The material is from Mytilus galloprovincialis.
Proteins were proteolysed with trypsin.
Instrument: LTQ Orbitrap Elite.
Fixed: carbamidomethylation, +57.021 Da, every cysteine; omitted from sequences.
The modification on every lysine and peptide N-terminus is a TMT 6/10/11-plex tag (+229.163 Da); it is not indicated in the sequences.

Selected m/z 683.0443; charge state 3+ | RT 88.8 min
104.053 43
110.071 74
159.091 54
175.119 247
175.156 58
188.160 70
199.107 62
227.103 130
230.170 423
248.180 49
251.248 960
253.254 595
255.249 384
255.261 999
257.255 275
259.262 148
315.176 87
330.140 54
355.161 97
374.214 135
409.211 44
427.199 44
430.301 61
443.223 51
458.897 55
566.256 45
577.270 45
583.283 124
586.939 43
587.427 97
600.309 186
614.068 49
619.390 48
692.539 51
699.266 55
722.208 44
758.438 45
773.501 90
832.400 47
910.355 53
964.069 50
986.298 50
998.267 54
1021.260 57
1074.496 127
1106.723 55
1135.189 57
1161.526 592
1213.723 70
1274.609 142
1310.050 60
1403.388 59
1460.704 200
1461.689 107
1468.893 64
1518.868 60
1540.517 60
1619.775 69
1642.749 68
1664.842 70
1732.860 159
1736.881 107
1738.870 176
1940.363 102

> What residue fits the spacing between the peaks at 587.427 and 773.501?
Peak-to-peak difference 186.074; matches tryptophan (W), residue mass 186.079.

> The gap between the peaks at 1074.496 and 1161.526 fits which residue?
The residue matching the gap of 87.030 is serine (S), residue mass 87.032.

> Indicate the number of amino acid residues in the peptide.
A total of 15 residues.

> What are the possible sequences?
KWISGGGATMPEQAR 0.99

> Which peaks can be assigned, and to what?
175.12 y1, 374.21 y3, 600.31 y5, 832.40 y7, 1074.50 y11, 1161.53 y12, 1274.61 y13, 1460.70 y14, 587.43 b1, 773.50 b2, 583.28 y5-NH3, 443.22 y8-H2O++, 355.16 internal-PEQ, 104.05 immonium M, 159.09 immonium W, 230.17 intact tag

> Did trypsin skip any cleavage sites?
1, after K1.

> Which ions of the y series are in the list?
y1, y3, y5, y7, y11, y12, y13 and y14.